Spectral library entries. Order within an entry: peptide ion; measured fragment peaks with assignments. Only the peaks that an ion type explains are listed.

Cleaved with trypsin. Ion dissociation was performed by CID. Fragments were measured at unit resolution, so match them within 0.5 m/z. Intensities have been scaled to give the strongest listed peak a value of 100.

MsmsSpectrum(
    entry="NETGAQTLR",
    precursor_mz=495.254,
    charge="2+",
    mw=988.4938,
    ms2=[(175.16,3,"y1"),(216.07,4,"a2"),(226.08,7,"b2-H2O"),(244.07,17,"b2"),(345.17,6,"b3"),(364.74,3,"y7-H2O++"),(373.75,3,"y7++"),(389.29,4,"y3"),(438.20,3,"y8++"),(473.38,6,"b5"),(486.24,100,"parent-H2O++"),(517.34,6,"y4"),(588.41,4,"y5"),(645.42,26,"y6"),(646.43,2,"y6 M+1"),(728.47,3,"y7-H2O"),(746.47,56,"y7"),(747.46,3,"y7 M+1")]
)
Confidence: 99%